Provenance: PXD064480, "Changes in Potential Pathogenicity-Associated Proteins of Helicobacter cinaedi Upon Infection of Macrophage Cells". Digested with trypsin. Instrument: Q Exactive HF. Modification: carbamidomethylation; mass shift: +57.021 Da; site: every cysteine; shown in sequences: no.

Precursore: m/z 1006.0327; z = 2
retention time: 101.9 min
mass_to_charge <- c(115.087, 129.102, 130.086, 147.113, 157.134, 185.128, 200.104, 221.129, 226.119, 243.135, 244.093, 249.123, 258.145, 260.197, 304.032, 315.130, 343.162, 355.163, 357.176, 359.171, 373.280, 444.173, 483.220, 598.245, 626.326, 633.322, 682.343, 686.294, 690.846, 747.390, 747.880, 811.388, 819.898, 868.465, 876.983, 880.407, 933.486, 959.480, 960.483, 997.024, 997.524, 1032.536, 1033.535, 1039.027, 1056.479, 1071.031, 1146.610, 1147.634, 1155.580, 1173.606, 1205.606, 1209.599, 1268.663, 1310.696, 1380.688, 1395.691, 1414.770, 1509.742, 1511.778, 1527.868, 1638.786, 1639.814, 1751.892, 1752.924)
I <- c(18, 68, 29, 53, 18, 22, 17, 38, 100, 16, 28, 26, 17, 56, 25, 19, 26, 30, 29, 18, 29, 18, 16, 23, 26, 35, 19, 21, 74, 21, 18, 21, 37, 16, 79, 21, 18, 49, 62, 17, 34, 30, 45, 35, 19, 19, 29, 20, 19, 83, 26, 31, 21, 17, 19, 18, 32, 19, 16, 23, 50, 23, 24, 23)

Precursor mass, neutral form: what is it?
Neutral mass: 2010.051 Da; formula: (m/z − 1.00728) × 2.

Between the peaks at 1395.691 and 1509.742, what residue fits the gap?
Peak-to-peak difference 114.051; matches asparagine (N), residue mass 114.043.

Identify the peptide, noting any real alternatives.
{"GSNPQLNNLRDSVNELLK": "99%"}

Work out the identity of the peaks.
[(129.10, "y1-H2O"), (130.09, "y1-NH3"), (147.11, "y1"), (260.20, "y2"), (343.16, "int(VNE)"), (357.18, "int(NEL)"), (373.28, "y3"), (811.39, "b15-NH3 2+"), (819.90, "b15 2+"), (868.47, "y15-NH3 2+"), (876.98, "y15 2+"), (997.02, "p-H2O 2+"), (997.52, "p-NH3 2+"), (1209.60, "b11"), (1395.69, "b13"), (1414.77, "y12"), (1509.74, "b14"), (1527.87, "y13"), (1638.79, "b15"), (1751.89, "b16")]
Likely interfering peptide: AQDEIEILDNIPQEQDSNPTQTQEQK, 3+, precursor 1004.48. Ions: b2 200.10, b3 315.13, b4 444.17, y5 633.32, y8 959.48